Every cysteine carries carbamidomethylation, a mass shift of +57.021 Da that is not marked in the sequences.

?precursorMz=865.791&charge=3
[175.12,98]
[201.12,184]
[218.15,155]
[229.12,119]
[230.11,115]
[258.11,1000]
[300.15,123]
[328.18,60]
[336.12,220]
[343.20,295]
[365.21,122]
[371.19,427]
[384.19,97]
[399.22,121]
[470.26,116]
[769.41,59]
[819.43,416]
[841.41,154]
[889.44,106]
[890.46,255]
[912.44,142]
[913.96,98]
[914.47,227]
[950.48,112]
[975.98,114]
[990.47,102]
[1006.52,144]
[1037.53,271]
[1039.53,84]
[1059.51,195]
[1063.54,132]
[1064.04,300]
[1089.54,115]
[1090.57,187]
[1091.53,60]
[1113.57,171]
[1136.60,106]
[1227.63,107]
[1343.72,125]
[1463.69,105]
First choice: AADLVDALKGDGPLTVFAPTNAAFAK + a sodium ion in place of a proton (+21.982 Da) (site open)
Probability: 40%
Other contenders: none in contention
Peak assignments: 218.15 y2 +AK | 365.21 y3 +F | 819.43 y8 | 890.46 y9 +A | 1037.53 y10 +F | 1136.60 y11 +V | 913.96 y18++ | 1063.54 y21++ +DAL | 258.11 b3 +AAD | 371.19 b4 +L | 470.26 b5 +V | 769.41 b8 +DAL | 1091.53 b11 +KGD[Cation:Na] | 201.12 y2-NH3 | 841.41 y17-NH3++ | 230.11 a3 | 343.20 a4 | 229.12 DL internal | 300.15 ADL internal | 328.18 DLV internal | 384.19 APTN internal | 399.22 ADLV internal | 1064.04 y21++ isotope

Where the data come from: Enzyme used for proteolysis: trypsin. MS used: Q Exactive.